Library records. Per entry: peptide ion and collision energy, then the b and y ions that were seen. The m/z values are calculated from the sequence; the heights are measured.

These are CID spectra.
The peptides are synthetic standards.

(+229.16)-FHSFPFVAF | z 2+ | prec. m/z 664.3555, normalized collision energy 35
374.703[3.0] (b4^2)
423.229[3.0] (b5^2)
483.260[8.0] (y4)
496.763[32.0] (b6^2)
514.298[3.0] (b2)
546.297[79.0] (b7^2)
580.313[19.0] (y5)
581.816[100.0] (b8^2)
601.330[3.0] (b3)
727.381[1.0] (y6)
748.398[36.0] (b4)
992.519[4.0] (b6)
1091.588[2.0] (b7)

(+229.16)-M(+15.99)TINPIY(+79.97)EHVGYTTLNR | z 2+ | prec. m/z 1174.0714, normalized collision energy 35
377.206[16.0] (b1)
402.246[8.0] (y3)
462.251[2.0] (y8^2)
478.253[8.0] (b2)
503.294[14.0] (y4)
530.780[3.0] (y9^2)
591.337[36.0] (b3)
595.302[1.0] (y10^2)
604.341[20.0] (y5)
705.380[49.0] (b4)
712.828[3.0] (b9^2)
716.816[8.0] (y11^2)
762.362[8.0] (b10^2)
767.405[19.0] (y6)
773.359[8.0] (y12^2)
802.433[5.0] (b5)
821.885[5.0] (y13^2)
824.426[100.0] (y7)
872.404[6.0] (b12^2)
878.906[3.0] (y14^2)
915.517[34.0] (b6)
923.495[35.0] (y8)
935.448[5.0] (y15^2)
973.452[9.0] (b14^2)
985.972[15.0] (y16^2)
1029.994[8.0] (b15^2)
1060.553[64.0] (y9)
1087.016[16.0] (b16^2)
1158.547[17.0] (b7)
1189.596[24.0] (y10)
1287.589[29.0] (b8)
1424.648[19.0] (b9)
1432.626[22.0] (y11)
1523.717[29.0] (b10)
1545.710[19.0] (y12)
1580.738[6.0] (b11)
1642.762[72.0] (y13)
1743.802[9.0] (b12)
1756.805[38.0] (y14)
1844.849[3.0] (b13)
1869.890[4.0] (y15)
1970.937[7.0] (y16)

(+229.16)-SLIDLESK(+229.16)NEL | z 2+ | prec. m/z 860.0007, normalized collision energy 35
317.202[9.0] (b1)
430.286[19.0] (b2)
474.764[2.0] (y6^2)
543.370[19.0] (b3)
645.361[2.0] (y9^2)
658.397[100.0] (b4)
672.911[22.0] (b8^2)
729.932[27.0] (b9^2)
732.445[7.0] (y4)
771.481[15.0] (b5)
794.453[65.0] (b10^2)
819.477[32.0] (y5)
900.524[26.0] (b6)
948.520[18.0] (y6)
987.556[6.0] (b7)
1061.604[74.0] (y7)
1176.631[34.0] (y8)
1289.715[12.0] (y9)
1402.799[6.0] (y10)

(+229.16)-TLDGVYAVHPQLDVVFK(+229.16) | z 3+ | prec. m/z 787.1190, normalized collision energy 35
331.218[2.0] (b1)
376.276[18.0] (y1)
444.302[3.0] (b2)
475.300[9.0] (y6^2)
523.344[50.0] (y2)
539.329[1.0] (y7^2)
559.329[39.0] (b3)
587.855[20.0] (y8^2)
593.327[20.0] (b9^2)
616.350[5.0] (b4)
622.413[47.0] (y3)
641.853[6.0] (b10^2)
656.385[16.0] (y9^2)
705.919[27.0] (y10^2)
715.419[30.0] (b5)
721.481[40.0] (y4)
741.438[6.0] (y11^2)
762.425[19.0] (b12^2)
819.938[49.0] (b13^2)
822.969[5.0] (y12^2)
836.508[35.0] (y5)
869.472[31.0] (b14^2)
878.482[18.0] (b6)
901.014[40.0] (y14^2)
919.006[24.0] (b15^2)
949.592[77.0] (y6)
958.528[5.0] (y15^2)
992.541[7.0] (b16^2)
1015.070[8.0] (y16^2)
1048.588[100.0] (b8)
1077.651[9.0] (y7)
1174.703[97.0] (y8)
1185.646[43.0] (b9)
1311.762[7.0] (y9)

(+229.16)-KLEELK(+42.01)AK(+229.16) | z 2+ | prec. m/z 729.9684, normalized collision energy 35
365.221[1.0] (b4^2)
365.755[4.0] (y4^2)
376.276[96.0] (y1)
430.276[5.0] (y5^2)
447.313[49.0] (y2)
471.349[39.0] (b2)
542.334[8.0] (b7^2)
551.339[5.0] (y7^2)
600.392[68.0] (b3)
617.418[26.0] (y3)
842.518[16.0] (b5)
859.545[100.0] (y5)
988.588[48.0] (y6)
1012.624[49.0] (b6)
1083.661[53.0] (b7)
1101.672[11.0] (y7)

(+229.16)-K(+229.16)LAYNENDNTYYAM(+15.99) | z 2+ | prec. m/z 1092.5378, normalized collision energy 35
400.154[2.1] (y3)
563.217[2.1] (y4)
587.428[4.3] (b1)
646.374[2.1] (b7^2)
700.512[3.2] (b2)
703.888[25.8] (b8^2)
760.909[10.8] (b9^2)
771.549[5.4] (b3)
778.308[2.1] (y6)
811.433[32.3] (b10^2)
893.335[61.3] (y7)
934.613[7.5] (b4)
974.496[100.0] (b12^2)
1010.015[60.2] (b13^2)
1048.656[5.4] (b5)
1177.698[7.5] (b6)
1250.463[1.1] (y10)
1291.741[3.2] (b7)
1406.768[14.0] (b8)
1520.811[3.2] (b9)
1621.859[4.3] (b10)
1784.922[5.4] (b11)
1947.985[2.1] (b12)

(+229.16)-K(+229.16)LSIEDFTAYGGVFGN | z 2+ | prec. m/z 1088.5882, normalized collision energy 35
550.262[2.0] (y6)
587.428[5.0] (b1)
696.911[19.0] (b8^2)
700.512[3.0] (b2)
713.325[4.0] (y7)
732.429[40.0] (b9^2)
784.362[1.0] (y8)
787.544[3.0] (b3)
813.961[42.0] (b10^2)
842.472[19.0] (b11^2)
870.982[100.0] (b12^2)
885.410[1.0] (y9)
900.628[7.0] (b4)
920.516[100.0] (b13^2)
994.051[49.0] (b14^2)
1022.561[19.0] (b15^2)
1029.671[11.0] (b5)
1032.479[5.0] (y10)
1144.698[33.0] (b6)
1291.766[10.0] (b7)
1392.814[11.0] (b8)
1463.851[18.0] (b9)
1626.914[14.0] (b10)
1683.936[3.0] (b11)
1740.957[3.0] (b12)
1840.026[2.0] (b13)

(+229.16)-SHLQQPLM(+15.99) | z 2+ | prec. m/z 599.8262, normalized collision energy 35
279.137[6.0] (y2)
348.206[2.0] (b4^2)
376.190[58.0] (y3)
412.235[37.0] (b5^2)
454.261[5.0] (b2)
460.761[17.0] (b6^2)
504.249[12.0] (y4)
517.303[54.0] (b7^2)
567.345[38.0] (b3)
632.307[2.0] (y5)
695.404[29.0] (b4)
745.391[2.0] (y6)
823.462[100.0] (b5)
1033.599[4.0] (b7)

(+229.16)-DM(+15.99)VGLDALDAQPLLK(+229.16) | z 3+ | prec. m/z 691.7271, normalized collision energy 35
350.252[35.0] (y4^2)
376.276[31.0] (y1)
414.281[6.0] (y5^2)
449.800[2.0] (y6^2)
489.360[20.0] (y2)
492.233[2.0] (b2)
507.313[2.0] (y7^2)
563.855[2.0] (y8^2)
591.301[5.0] (b3)
599.374[1.0] (y9^2)
602.444[6.0] (y3)
648.322[6.0] (b4)
656.887[4.0] (y10^2)
699.497[100.0] (y4)
761.406[12.0] (b5)
827.555[9.0] (y5)
864.992[2.0] (y14^2)
876.433[8.0] (b6)
898.592[3.0] (y6)
947.471[15.0] (b7)
1013.619[2.0] (y7)
1060.555[12.0] (b8)
1175.582[4.0] (b9)
1246.619[3.0] (b10)
1374.677[14.0] (b11)

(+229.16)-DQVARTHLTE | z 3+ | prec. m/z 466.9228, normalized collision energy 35
148.060[3.0] (y1)
249.108[18.0] (y2)
250.129[3.0] (y4^2)
345.197[6.0] (b1)
362.192[2.0] (y3)
450.759[3.0] (b6^2)
473.256[2.0] (b2)
519.288[69.0] (b7^2)
527.786[4.0] (y9^2)
572.324[2.0] (b3)
575.830[100.0] (b8^2)
626.354[20.0] (b9^2)

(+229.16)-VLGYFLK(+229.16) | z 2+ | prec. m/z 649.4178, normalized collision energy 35
329.239[64.0] (b1)
376.276[42.0] (y1)
442.323[42.0] (b2)
485.302[2.0] (y6^2)
489.360[29.0] (y2)
499.344[34.0] (b3)
636.428[38.0] (y3)
662.407[26.0] (b4)
799.492[23.0] (y4)
809.476[29.0] (b5)
856.513[90.0] (y5)
922.560[26.0] (b6)
969.597[100.0] (y6)